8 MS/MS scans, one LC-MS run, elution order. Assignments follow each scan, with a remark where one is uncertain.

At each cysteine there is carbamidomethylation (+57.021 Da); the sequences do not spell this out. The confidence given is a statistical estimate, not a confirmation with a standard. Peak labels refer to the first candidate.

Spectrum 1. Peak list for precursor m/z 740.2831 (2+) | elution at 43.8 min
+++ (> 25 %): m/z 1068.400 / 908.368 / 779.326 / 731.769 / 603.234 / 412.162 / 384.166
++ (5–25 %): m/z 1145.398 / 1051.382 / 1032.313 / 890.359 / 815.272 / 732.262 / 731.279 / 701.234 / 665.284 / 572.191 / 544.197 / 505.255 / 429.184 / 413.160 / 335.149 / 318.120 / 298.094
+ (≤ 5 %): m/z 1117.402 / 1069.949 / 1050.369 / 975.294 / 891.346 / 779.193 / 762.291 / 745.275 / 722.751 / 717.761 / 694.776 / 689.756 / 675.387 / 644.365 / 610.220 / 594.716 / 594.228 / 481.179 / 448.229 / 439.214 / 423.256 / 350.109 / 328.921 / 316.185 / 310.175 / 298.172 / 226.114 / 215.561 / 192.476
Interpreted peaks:
internal HC: 298.094
y2-NH3: 318.120
y2: 335.149
a3: 384.166
b3: 412.162
y3: 448.229
y4: 505.255
a4: 544.197
b4: 572.191
y9-H2O^2: 594.228
y9-NH3^2: 594.716
y9^2: 603.234
y5: 665.284
b5: 701.234
prec-H2O^2: 731.279
prec-NH3^2: 731.769
y6-NH3: 762.291
y6: 779.326
b6: 815.272
y7-H2O: 890.359
y7-NH3: 891.346
y7: 908.368
b7: 975.294
b8: 1032.313
y8-NH3: 1051.382
y8: 1068.400
b9: 1145.398
Peptide call: [Gln->pyro-Glu]-QYHCENCGICR
Confidence: 99%
Next best: none
PTMs: cyclisation to pyroglutamate on the N-terminus
Precursor error: +1.8 ppm
Backbone bonds with an ion: 8 of 10

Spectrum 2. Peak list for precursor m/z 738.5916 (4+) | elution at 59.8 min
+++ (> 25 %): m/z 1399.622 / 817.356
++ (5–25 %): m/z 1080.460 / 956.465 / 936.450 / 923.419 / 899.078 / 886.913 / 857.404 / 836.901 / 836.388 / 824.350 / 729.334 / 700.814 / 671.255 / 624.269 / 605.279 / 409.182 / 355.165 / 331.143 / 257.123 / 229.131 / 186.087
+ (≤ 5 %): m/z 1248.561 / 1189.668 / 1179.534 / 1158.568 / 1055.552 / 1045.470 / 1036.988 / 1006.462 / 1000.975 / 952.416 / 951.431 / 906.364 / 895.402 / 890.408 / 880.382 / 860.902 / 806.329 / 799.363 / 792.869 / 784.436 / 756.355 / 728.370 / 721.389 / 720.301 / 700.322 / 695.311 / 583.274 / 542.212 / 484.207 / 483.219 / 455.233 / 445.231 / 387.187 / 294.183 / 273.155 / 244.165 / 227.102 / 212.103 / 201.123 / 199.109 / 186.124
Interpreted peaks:
b3: 186.087
internal GK: 186.124
internal PE-CO: 199.109
internal VT: 201.123
internal PN: 212.103
internal PE: 227.102
a4: 229.131
b4: 257.123
internal SGK: 273.155
y3-H2O: 387.187
y7^2: 409.182
b6: 483.219
internal PEQE: 484.207
internal PDAEE: 542.212
internal PEQEV: 583.274
y5: 605.279
internal PDAEEE: 671.255
y12^2: 700.322
y6: 720.301
y14^2: 792.869
y7: 817.356
y15^2: 836.388
b10: 880.382
y16^2: 886.913
y25^3: 899.078
y17^2: 936.450
y18^2: 1000.975
y9: 1045.470
b12: 1080.460
b13: 1179.534
y12: 1399.622
Peptide call: GGAAPEGPNEAEVTSGKPEQEVPDAEEEK
Confidence: 99%
Next best: none
PTMs: none
Precursor error: +1.9 ppm
Backbone bonds with an ion: 14 of 28

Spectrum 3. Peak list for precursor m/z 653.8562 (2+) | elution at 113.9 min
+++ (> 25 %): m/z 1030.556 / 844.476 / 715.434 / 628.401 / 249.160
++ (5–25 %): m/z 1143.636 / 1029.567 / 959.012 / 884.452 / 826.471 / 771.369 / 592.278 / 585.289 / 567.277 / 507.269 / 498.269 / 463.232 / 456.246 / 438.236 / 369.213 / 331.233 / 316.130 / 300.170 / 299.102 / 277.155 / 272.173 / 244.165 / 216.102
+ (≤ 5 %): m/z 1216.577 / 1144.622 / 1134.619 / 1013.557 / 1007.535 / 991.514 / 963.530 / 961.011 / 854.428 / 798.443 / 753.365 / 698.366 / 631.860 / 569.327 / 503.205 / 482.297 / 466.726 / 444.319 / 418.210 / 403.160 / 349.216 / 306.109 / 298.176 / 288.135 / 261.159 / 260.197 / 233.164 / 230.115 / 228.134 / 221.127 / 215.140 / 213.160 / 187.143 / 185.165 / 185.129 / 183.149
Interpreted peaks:
internal LA: 185.129
a2: 249.160
y2: 260.197
internal LW-CO: 272.173
b2: 277.155
internal WE-CO: 288.135
internal PSL: 298.176
internal LW: 300.170
internal WE: 316.130
y3: 331.233
y7-H2O^2: 349.216
internal PSLA: 369.213
internal WES: 403.160
y4: 444.319
b3: 463.232
internal PSLAI: 482.297
y9-NH3^2: 507.269
b4: 592.278
y6: 628.401
y7: 715.434
y8-H2O: 826.471
y8: 844.476
y9: 1030.556
y10: 1143.636
Peptide call: YLWESPSLAIK
Confidence: 99%
Next best: none
PTMs: none
Precursor error: +0.7 ppm
Backbone bonds with an ion: 8 of 10

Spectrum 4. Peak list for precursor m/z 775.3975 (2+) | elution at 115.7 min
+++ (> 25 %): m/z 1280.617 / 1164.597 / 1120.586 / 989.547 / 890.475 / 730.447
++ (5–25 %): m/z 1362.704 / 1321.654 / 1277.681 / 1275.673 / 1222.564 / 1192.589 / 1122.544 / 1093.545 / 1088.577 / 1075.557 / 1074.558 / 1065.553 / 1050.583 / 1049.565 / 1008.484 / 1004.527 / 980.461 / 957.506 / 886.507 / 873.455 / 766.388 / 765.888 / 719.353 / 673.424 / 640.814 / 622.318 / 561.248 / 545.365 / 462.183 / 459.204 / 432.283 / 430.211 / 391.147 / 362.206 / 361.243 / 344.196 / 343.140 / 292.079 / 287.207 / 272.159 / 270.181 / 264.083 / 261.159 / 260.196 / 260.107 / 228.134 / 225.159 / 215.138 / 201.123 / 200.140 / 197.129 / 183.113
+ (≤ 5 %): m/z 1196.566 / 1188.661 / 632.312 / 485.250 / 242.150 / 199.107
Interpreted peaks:
internal TL-H2O: 197.129
internal TL: 215.138
internal GAL: 242.150
internal VC: 260.107
y2: 260.196
internal CM-CO: 264.083
b3: 270.181
internal CM: 292.079
y3: 361.243
internal VCM: 391.147
b4: 430.211
y4: 432.283
y5: 545.365
b5: 561.248
y12^2: 640.814
y7: 673.424
y8: 730.447
prec-H2O^2: 766.388
y9-NH3: 873.455
y9: 890.475
y10: 989.547
y11: 1120.586
y12: 1280.617
Peptide call: GLVCMVCGGALATLK
Confidence: 99%
Next best: none
PTMs: only the fixed ones
Precursor error: -1.4 ppm
Backbone bonds with an ion: 10 of 14

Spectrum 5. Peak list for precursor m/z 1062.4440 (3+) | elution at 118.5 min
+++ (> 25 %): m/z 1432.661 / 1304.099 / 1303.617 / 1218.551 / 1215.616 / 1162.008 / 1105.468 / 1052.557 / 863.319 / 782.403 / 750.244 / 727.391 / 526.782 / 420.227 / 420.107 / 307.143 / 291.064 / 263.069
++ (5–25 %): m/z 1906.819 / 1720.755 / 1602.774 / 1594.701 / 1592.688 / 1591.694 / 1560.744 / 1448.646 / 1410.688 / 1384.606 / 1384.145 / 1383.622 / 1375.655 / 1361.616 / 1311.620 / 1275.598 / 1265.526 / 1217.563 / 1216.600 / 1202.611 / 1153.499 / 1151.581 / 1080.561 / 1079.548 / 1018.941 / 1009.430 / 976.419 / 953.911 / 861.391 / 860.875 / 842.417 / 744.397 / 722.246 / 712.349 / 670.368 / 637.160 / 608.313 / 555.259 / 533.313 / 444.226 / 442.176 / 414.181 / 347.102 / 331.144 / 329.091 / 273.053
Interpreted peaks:
y2: 307.143
internal ECG-H2O: 329.091
internal CGL: 331.144
internal ECG: 347.102
y3: 420.227
internal CGLL: 444.226
y9^2: 526.782
y4: 533.313
y10^2: 608.313
y5: 670.368
y6: 727.391
y7: 842.417
y14^2: 860.875
y16^2: 953.911
y17-H2O^2: 1009.430
y9: 1052.557
y19^2: 1105.468
y20-NH3^2: 1153.499
y20^2: 1162.008
y10: 1215.616
y21^2: 1218.551
y23^2: 1303.617
y11: 1375.655
y24^2: 1383.622
y12: 1432.661
y14: 1720.755
y16: 1906.819
Peptide call: CEECGLLLSSEGECQGCYPLDGHILCK isolated at M+1
Confidence: 90%
Next best: none
PTMs: only the fixed ones
Backbone bonds with an ion: 17 of 26

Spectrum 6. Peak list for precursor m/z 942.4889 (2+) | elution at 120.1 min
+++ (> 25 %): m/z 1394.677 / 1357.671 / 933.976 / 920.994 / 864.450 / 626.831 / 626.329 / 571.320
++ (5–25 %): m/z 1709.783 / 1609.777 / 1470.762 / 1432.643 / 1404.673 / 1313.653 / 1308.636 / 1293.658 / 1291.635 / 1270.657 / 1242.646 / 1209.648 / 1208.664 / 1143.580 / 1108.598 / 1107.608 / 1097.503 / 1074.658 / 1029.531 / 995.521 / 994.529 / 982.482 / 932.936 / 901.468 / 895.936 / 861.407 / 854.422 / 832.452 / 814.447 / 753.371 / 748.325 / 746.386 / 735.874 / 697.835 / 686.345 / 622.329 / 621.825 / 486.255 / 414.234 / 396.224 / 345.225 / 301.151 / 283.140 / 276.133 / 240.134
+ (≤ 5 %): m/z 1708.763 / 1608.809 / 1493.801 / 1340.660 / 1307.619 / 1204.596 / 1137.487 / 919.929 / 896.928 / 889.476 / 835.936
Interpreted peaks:
b3-H2O: 283.140
b3: 301.151
y3: 345.225
b4-H2O: 396.224
b4: 414.234
y5: 571.320
y11^2: 621.825
y11^2 iso1: 622.329
y6: 686.345
y13^2: 735.874
y7: 814.447
y15^2: 835.936
y16^2: 864.450
y8: 901.468
prec-NH3^2: 933.976
y9: 1029.531
y10: 1143.580
y11: 1242.646
b12: 1313.653
y12-NH3: 1340.660
y12: 1357.671
y13: 1470.762
Peptide call: [Carbamyl]-IGSLIDVNQSKDPEGLR
Confidence: 99%
Next best: none
PTMs: carbamylation on the N-terminus
Precursor error: -6.2 ppm
Backbone bonds with an ion: 13 of 16

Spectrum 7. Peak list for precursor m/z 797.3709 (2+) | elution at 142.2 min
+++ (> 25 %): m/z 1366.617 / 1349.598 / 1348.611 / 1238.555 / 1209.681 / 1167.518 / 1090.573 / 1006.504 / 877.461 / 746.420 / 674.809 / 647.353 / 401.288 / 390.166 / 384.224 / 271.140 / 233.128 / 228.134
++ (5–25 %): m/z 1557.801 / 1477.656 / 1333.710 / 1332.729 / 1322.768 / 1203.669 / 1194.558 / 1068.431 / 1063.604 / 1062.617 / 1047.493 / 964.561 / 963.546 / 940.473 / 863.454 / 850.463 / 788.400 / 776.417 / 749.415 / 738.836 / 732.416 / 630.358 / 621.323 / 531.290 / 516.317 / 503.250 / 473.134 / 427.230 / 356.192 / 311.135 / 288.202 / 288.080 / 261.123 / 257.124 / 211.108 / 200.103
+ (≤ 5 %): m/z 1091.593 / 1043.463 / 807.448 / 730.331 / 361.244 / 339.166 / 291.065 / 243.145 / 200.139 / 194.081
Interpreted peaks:
a2: 200.139
b2-NH3: 211.108
b2: 228.134
y2: 288.202
b3-NH3: 339.166
b3: 356.192
y3: 401.288
b4: 427.230
y4: 516.317
y5: 647.353
y11-NH3^2: 674.809
y12-NH3^2: 738.836
y6: 746.420
y7: 877.461
y8: 1006.504
y11-NH3: 1348.611
Peptide call: VQQACEMVMDILR isolated at M+1
Confidence: 50%
Next best: VQQ[Deamidated]ACEMVMDILR (confidence 40%)

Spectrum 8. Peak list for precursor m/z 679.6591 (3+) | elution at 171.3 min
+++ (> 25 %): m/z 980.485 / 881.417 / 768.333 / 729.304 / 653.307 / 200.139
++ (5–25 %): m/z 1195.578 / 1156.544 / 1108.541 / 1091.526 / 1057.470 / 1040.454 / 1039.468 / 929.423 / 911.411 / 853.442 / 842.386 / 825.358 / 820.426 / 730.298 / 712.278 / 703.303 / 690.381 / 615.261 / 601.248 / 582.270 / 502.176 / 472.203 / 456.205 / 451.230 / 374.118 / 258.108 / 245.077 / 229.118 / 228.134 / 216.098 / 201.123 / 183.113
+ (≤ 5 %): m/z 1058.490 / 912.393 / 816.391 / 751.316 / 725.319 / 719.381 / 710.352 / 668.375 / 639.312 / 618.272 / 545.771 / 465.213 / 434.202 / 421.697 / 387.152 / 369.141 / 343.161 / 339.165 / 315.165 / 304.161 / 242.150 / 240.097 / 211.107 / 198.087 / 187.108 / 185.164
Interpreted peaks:
internal LS-H2O: 183.113
internal SQ-H2O: 198.087
a2: 200.139
internal LS: 201.123
b2-NH3: 211.107
internal SQ: 216.098
b2: 228.134
internal LD: 229.118
internal EQ-H2O: 240.097
internal QL: 242.150
internal DQ[Deamidated]: 245.077
internal EQ: 258.108
y2: 304.161
a3: 315.165
b3: 343.161
internal Q[Deamidated]EQ-H2O: 369.141
internal DQ[Deamidated]E: 374.118
internal Q[Deamidated]EQ: 387.152
y3-NH3: 434.202
y3: 451.230
b4: 472.203
internal DQ[Deamidated]EQ: 502.176
y9-H2O^2: 545.771
y4: 582.270
b5: 601.248
y5: 653.307
y12-NH3^2: 710.352
b6-NH3: 712.278
b6: 729.304
y6: 768.333
b7-NH3: 825.358
b7: 842.386
y7: 881.417
b8-H2O: 911.411
b8-NH3: 912.393
b8: 929.423
y8: 980.485
b9-H2O: 1039.468
b9-NH3: 1040.454
b9: 1057.470
y9-NH3: 1091.526
y9: 1108.541
b10: 1156.544
y10: 1195.578
Peptide call: NLDQ[Deamidated]EQLSQVLDAMFER
Confidence: 98%
Next best: none
PTMs: deamidation on Q4
Precursor error: +1.7 ppm
Backbone bonds with an ion: 14 of 16

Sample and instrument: Derived from Homo sapiens. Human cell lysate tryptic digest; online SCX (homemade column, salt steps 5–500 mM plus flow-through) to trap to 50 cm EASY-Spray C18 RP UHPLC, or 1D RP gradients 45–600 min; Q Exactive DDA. Sample details: run type: fraction series; material: cell lysate tryptic digest; method: 2D SCX-RP UHPLC-MS/MS, long gradients; fraction: SCX 20 mM salt step. The proteins underwent trypsin digestion. Method used for fragmentation: HCD.